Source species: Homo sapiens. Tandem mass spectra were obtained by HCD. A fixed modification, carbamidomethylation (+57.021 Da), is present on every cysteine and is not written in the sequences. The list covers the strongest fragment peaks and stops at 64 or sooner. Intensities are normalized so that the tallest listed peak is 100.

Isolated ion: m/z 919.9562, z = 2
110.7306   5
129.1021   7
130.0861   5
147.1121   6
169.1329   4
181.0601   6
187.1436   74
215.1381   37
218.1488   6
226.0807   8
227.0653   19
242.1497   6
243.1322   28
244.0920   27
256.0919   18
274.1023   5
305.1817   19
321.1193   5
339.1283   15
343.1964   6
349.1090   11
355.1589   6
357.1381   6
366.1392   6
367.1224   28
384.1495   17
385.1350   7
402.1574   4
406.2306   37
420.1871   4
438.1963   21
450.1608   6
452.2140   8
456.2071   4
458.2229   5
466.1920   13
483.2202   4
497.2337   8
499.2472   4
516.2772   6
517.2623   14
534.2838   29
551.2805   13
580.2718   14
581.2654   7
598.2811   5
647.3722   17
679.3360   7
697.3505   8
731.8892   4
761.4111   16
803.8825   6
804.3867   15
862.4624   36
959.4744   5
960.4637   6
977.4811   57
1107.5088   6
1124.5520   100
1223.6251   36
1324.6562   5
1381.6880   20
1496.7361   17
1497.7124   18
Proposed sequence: TLQDGTVFDTNIQTSAK
Estimated probability: 99%
Chemical formula: C78H127N21O30
Precursor error: -4.3 ppm
Share of listed intensity explained: 69%
Backbone bonds with an ion: 15 of 16
Protein: Peptidyl-prolyl cis-trans isomerase FKBP3 (FKBP3, Q00688)
Protein's organism: Homo sapiens
Observed mass: 1837.898 Da
Order not fixed by the main ion series: T1-L2
Annotated peaks:
  129.1021 y1-H2O
  130.0861 y1-NH3
  147.1121 y1
  187.1436 a2
  215.1381 b2
  218.1488 y2
  242.1497 int(LQ)
  244.0920 int(QD)
  256.0919 int(DGT-H2O)
  274.1023 int(DGT)
  305.1817 y3
  343.1964 b3
  402.1574 int(QDGT)
  406.2306 y4
  458.2229 b4
  497.2337 b5-H2O
  516.2772 y5-H2O
  517.2623 y5-NH3
  534.2838 y5
  598.2811 b6-H2O
  647.3722 y6
  697.3505 b7-H2O
  761.4111 y7
  803.8825 y15-H2O²⁺
  804.3867 y15-NH3²⁺
  862.4624 y8
  959.4744 y9-H2O
  960.4637 y9-NH3
  977.4811 y9
  1124.5520 y10
  1223.6251 y11
  1324.6562 y12
  1381.6880 y13
  1496.7361 y14